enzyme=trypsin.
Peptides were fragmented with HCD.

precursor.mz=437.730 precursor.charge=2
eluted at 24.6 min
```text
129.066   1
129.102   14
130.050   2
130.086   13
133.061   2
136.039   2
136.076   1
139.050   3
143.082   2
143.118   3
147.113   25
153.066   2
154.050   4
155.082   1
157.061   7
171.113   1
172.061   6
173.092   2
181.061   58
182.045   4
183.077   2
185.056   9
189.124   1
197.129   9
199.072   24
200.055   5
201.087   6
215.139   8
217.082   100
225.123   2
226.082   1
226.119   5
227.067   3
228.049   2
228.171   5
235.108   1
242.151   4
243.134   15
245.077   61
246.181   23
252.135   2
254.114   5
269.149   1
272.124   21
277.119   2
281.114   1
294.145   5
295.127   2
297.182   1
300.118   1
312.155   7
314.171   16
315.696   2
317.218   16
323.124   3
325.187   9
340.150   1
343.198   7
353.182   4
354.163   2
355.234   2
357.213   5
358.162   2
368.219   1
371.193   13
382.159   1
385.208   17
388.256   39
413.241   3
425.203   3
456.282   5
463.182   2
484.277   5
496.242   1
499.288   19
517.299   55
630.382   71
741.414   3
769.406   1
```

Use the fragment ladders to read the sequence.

For precursor m/z 437.730 and charge 2+: neutral mass 873.445 Da.

Series: y; read from: C-terminus; start: water plus a proton (19.018):
y1 147.113: +128.095 = K
y2 246.181: +99.068 = V
y3 317.218: +71.037 = A
y4 388.256: +71.038 = A
y5 517.299: +129.043 = E
y6 630.382: +113.083 = L/I
Whole peptide (MH+) minus the last y ion: 244.07 = possibly D + E, or M(+15.99) + P

b ladder as read from the N-terminus, with a proton (1.007) as the base:
b2 245.077: +244.070 = possibly D + E, or M(+15.99) + P
b3 358.162: +113.085 = L/I

Sequence with mass gaps: [244.070 Da]LEAAVK. Read L as L or I.

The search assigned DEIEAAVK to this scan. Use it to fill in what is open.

Gap 244.070 -> DE (244.070)
The whole peptide comes to 873.444 Da, against 873.445 measured.

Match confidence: almost certain
Interpreted peaks: a2 217.082, y6 630.382, b2 245.077, y5 517.299, y4 388.256, y1 147.113, y2 246.181, int EAA 272.124, y5-H2O 499.288, int IEAA 385.208, int IEA 314.171, y3 317.218, int EI 243.134, y1-H2O 129.102, int EAAV 371.193, y1-NH3 130.086, int EI-CO 215.139, int EA 201.087, int EAA-H2O 254.114, y2-H2O 228.171, int AAV 242.151, y7-H2O 741.414, b2-H2O 227.067, int AV-CO 143.118, int EI-H2O 225.123, int EA-H2O 183.077, y6^2+ 315.696, b3 358.162, int AA 143.082, int EA-CO 173.092, int AV 171.113, b3-H2O 340.150